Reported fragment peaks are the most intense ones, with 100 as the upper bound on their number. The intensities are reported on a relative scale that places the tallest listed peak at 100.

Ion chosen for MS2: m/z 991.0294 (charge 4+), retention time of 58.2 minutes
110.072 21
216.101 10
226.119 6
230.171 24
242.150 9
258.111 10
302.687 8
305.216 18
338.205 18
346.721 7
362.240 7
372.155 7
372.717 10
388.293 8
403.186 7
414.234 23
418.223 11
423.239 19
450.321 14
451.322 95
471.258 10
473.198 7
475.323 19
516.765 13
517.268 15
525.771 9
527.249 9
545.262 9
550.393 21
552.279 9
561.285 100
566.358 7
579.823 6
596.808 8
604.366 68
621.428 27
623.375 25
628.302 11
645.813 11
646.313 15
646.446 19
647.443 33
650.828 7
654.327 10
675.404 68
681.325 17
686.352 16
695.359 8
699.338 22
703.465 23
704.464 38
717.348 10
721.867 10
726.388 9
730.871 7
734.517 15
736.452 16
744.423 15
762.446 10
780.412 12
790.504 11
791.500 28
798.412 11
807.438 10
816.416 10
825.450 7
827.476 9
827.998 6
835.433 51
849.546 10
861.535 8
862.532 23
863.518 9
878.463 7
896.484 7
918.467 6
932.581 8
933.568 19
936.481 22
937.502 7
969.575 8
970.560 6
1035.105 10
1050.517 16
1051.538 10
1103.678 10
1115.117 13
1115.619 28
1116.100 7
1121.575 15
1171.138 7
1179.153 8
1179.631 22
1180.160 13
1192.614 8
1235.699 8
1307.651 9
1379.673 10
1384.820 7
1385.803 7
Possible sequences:
1) (+304.21)-GIEAC(+57.02)TNAADALLQC(+57.02)MNVALRPGHDMLLAVK(+304.21), 99%
Calculated monoisotopic mass: 3960.0703 Da
Explained intensity: 38%
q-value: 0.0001
Protein: Exocyst complex component 1 (Exoc1, Q8R3S6)
Location: 300-330
Species: Mus musculus
Explained peaks: imm H at 110.072, internal AAD at 258.111, intact tag at 305.216, b1 at 362.240, internal NAAD at 372.155, y1 at 451.322, b2 at 475.323, y2 at 550.393, b3 at 604.366, y3 at 621.428, b4 at 675.404, y4 at 734.517, y11-NH3++ at 762.446, a5 at 807.438, b5 at 835.433, b6-H2O at 918.467, b6 at 936.481, y15++ at 969.575, y16++ at 1035.105, b7 at 1050.517, y17++ at 1115.117, y17++ isotope at 1115.619, b8 at 1121.575, y18++ at 1179.153, b9 at 1192.614, y19++ at 1235.699, b10 at 1307.651, y10 at 1384.820

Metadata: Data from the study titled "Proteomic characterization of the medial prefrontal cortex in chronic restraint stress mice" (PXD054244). Species: Mus musculus. Sample conditions: material: medial prefrontal cortex. Protein digestion was performed with trypsin. Source instrument: Orbitrap Fusion Lumos.